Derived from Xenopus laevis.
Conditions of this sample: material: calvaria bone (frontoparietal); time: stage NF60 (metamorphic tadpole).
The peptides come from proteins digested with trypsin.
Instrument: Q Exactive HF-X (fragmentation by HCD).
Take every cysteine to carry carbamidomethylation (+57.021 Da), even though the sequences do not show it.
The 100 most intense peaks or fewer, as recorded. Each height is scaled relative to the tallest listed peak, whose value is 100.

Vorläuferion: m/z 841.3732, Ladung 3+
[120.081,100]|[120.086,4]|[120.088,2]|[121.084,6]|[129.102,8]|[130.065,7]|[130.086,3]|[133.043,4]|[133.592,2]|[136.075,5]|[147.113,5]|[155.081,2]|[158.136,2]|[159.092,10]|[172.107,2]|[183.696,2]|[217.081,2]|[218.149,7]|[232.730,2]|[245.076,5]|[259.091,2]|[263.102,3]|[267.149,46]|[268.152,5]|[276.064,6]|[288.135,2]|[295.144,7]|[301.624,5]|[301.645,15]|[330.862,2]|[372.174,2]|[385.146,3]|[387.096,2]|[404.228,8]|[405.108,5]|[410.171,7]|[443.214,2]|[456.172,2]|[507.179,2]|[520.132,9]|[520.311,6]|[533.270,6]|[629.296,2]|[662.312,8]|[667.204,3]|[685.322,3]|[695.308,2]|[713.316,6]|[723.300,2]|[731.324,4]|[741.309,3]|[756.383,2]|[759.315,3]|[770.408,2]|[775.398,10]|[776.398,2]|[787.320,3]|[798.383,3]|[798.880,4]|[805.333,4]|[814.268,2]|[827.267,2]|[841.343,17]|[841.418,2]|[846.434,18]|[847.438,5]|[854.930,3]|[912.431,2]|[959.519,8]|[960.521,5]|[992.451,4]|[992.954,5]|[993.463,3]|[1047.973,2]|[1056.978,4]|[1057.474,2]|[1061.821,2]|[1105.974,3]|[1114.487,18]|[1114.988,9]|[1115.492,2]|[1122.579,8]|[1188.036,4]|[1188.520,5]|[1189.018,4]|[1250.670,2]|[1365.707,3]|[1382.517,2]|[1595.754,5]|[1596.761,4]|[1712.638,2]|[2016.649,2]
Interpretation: FFDECDIDDDKYIALEEWAK (confidence 0.99)
Calculated monoisotopic mass: 2521.0995 Da; Mass error: -0.7 ppm
Marked peaks: 147.11 (y(1)); 218.15 (y(2)); 404.23 (y(3)); 533.27 (y(4)); 662.31 (y(5)); 775.40 (y(6)); 846.43 (y(7)); 959.52 (y(8)); 1122.58 (y(9)); 1250.67 (y(10)); 1365.71 (y(11)); 1595.75 (y(13)); 798.38 (y(13)^2); 854.93 (y(14)^2); 912.43 (y(15)^2); 992.45 (y(16)^2); 1056.98 (y(17)^2); 1114.49 (y(18)^2); 295.14 (b(2)); 410.17 (b(3)); 814.27 (b(6)); 129.10 (y(1)-H2O); 130.09 (y(1)-NH3); 1047.97 (y(17)-H2O^2); 1105.97 (y(18)-NH3^2); 1382.52 (b(11)-H2O); 267.15 (a(2)); 217.08 (DE-CO internal); 245.08 (DE internal); 259.09 (EE internal); 263.10 (FD internal); 276.06 (CD internal); 372.17 (LEE internal); 387.10 (DEC-H2O internal); 405.11 (DEC internal); 443.21 (ALEE internal); 520.13 (DECD internal); 120.08 (immonium F); 133.04 (immonium C(cam)); 136.08 (immonium Y); 159.09 (immonium W); 121.08 (immonium F 13C); 268.15 (a(2) 13C); 776.40 (y(6) 13C); 798.88 (y(13)^2 13C); 847.44 (y(7) 13C); 960.52 (y(8) 13C); 992.95 (y(16)^2 13C); 993.46 (y(16)^2 13C2); 1057.47 (y(17)^2 13C); 1114.99 (y(18)^2 13C); 1115.49 (y(18)^2 13C2); 1596.76 (y(13) 13C)